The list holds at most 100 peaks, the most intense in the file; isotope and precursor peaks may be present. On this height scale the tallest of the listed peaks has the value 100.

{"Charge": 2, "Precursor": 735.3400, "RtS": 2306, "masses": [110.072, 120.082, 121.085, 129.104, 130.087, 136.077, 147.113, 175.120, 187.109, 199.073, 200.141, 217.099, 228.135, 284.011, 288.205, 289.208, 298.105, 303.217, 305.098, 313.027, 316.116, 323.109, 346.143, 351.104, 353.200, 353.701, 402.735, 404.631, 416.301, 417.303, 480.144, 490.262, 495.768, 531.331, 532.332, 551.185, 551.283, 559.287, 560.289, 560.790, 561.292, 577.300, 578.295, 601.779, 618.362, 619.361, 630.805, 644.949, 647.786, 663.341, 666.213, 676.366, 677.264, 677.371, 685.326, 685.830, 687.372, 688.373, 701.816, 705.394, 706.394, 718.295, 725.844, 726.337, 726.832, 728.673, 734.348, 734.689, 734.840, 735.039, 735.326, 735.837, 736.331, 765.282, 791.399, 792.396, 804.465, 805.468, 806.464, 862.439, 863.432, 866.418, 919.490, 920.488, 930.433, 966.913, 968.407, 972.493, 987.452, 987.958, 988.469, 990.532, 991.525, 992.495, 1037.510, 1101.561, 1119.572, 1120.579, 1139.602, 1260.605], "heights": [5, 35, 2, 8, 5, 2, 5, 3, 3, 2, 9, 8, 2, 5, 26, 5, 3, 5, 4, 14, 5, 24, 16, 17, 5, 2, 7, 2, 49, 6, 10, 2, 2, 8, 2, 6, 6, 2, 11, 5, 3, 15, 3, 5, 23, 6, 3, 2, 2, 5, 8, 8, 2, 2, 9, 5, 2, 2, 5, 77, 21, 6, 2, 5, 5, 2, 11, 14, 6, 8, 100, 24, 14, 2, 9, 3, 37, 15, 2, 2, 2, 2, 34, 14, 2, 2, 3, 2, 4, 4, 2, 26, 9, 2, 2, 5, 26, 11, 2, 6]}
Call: [Carbamyl]-FC[Carbamidomethyl]EADVSSDLRK
Posterior probability: 0.90
Calculated monoisotopic mass: 1468.6616 Da
Error: +2.6 ppm
Bond coverage: 10 of 11
Stretches of unproven order: F1-C2
Fragment ions:
mz,ion
120.08,Imm-F
121.09,Imm-F isotope
129.10,y1-H2O
130.09,y1-NH3
147.11,y1
187.11,internal VS
298.11,internal EAD-H2O
303.22,y2
316.12,internal EAD
353.20,y6 2+
353.70,y6 2+ isotope
402.74,y7 2+
416.30,y3
417.30,y3 isotope
495.77,y9 2+
531.33,y4
532.33,y4 isotope
551.28,y10-H2O 2+
560.29,y10 2+
560.79,y10 2+ isotope
561.29,y10 2+ 2nd isotope
618.36,y5
619.36,y5 isotope
705.39,y6
706.39,y6 isotope
726.34,precursor-H2O 2+
804.47,y7
805.47,y7 isotope
806.46,y7 2nd isotope
919.49,y8
920.49,y8 isotope
990.53,y9
1101.56,y10-H2O
1119.57,y10
1120.58,y10 isotope

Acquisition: The sample was sourced from Homo sapiens. Digest: trypsin. Precursors were fragmented using HCD.